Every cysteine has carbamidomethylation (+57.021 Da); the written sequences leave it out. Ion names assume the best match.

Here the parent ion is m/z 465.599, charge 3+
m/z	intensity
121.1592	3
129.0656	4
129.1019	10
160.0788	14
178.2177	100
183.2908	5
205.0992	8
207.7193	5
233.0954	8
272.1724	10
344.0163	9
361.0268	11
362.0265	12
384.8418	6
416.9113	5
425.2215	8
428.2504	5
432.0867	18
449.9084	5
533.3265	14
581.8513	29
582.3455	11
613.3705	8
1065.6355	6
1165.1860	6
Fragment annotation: y9++ (581.85), y8++ (533.33), y2 (272.17), b2 (233.10), y5 (613.37), a2 (205.10), y8 (1065.64), y6++ (428.25)
Peptide: MTPPIK(gg)DLLPR, probability 99%
Mods: a diglycine remnant of ubiquitin on K6
Monoisotopic mass: 1393.7752 Da
Matched intensity: 27%
Backbone bonds with an ion: 5 of 10
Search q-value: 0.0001

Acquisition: Sample: Homo sapiens. HEK293T lysates trypsin-digested; K-ε-GG ubiquitin remnant peptides enriched (PTMScan kit); EASY-nLC 1200 C18 120-min gradient; Orbitrap Fusion Lumos DDA, HCD 30%. Conditions of this sample: strain: HEK293T; material: cells; genotype: mysterin RZ finger mutant (H4509A) overexpression; extract: K-ε-GG ubiquitin remnant peptide enrichment. Peptides were produced with trypsin as the protease. Instrument = Orbitrap Fusion Lumos; fragmentation = HCD.